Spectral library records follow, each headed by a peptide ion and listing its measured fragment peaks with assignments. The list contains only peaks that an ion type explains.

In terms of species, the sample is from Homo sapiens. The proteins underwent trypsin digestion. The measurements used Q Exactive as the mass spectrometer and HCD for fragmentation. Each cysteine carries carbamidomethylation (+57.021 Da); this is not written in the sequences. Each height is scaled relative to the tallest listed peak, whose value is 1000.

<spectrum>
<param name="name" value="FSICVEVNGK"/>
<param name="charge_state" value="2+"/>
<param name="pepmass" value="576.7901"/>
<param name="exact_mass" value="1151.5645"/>
<mz>84.045 84.081 86.097 87.056 102.055 120.081 129.102 130.086 133.043 147.113 186.124 187.108 204.135 217.098 301.150 318.177 400.220 417.245 528.280 546.287 645.355</mz>
<i>218 218 1000 86 88 874 265 72 107 69 69 326 103 70 85 247 39 130 37 113 70</i>
<ion>"E-H2O immonium" "K-NH3 immonium" "L/I immonium" "N immonium" "E immonium" "F immonium" "y1-H2O" "y1-NH3" "C(cam) immonium" "y1" "y2-H2O" "y2-NH3" "y2" "b2-H2O" "y3-NH3" "y3" "y4-NH3" "y4" "y5-H2O" "y5" "y6"</ion>
</spectrum>
Assignment confidence: confident, 99%

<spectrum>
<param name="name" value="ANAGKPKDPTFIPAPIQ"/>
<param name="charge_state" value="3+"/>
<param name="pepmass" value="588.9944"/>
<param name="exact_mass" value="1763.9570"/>
<mz>130.050 147.076 158.091 169.061 186.087 257.124 257.160 260.160 266.149 282.181 297.120 314.145 328.165 341.183 346.177 357.211 539.289 686.351 1240.666</mz>
<i>1000 942 84 91 349 112 49 86 176 50 51 65 61 49 59 99 46 84 67</i>
<ion>"y1-NH3" "y1" "a2" "b2-NH3" "b2" "b3" "internal AGK" "y2" "internal PAP" "internal IPA" "b4-NH3" "b4" "internal PTF-H2O" "internal PKD" "internal PTF" "y3" "b6" "internal PKDPTF" "b12"</ion>
</spectrum>
Assignment confidence: confident, 99%

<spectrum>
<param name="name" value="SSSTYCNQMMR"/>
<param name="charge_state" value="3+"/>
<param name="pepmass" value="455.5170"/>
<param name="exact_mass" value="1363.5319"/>
<mz>101.071 104.053 112.087 133.043 136.076 147.076 157.061 157.108 158.092 161.092 171.076 175.071 175.119 189.087 237.122 243.108 244.092 247.108 265.119 275.079 289.133 306.159 324.101 345.141 420.172 437.199 548.232 565.262 662.275 679.304 822.304 839.332 1002.393</mz>
<i>219 241 129 662 996 668 180 48 197 145 179 494 1000 128 169 83 190 44 49 123 198 592 62 248 56 485 195 197 108 197 86 191 53</i>
<ion>"Q immonium" "M immonium" "R-NH3 immonium" "C(cam) immonium" "Y immonium" "a2" "b2-H2O" "y1-H2O" "y1-NH3" "internal ST-CO" "internal ST-H2O" "b2" "y1" "internal ST" "internal TY-CO" "internal NQ" "b3-H2O" "internal TY-H2O" "internal TY" "internal CN" "y2-NH3" "y2" "internal YC" "b4-H2O" "y6^2" "y3" "y4-NH3" "y4" "y5-NH3" "y5" "y6-NH3" "y6" "y7"</ion>
</spectrum>
Assignment confidence: confident, 99%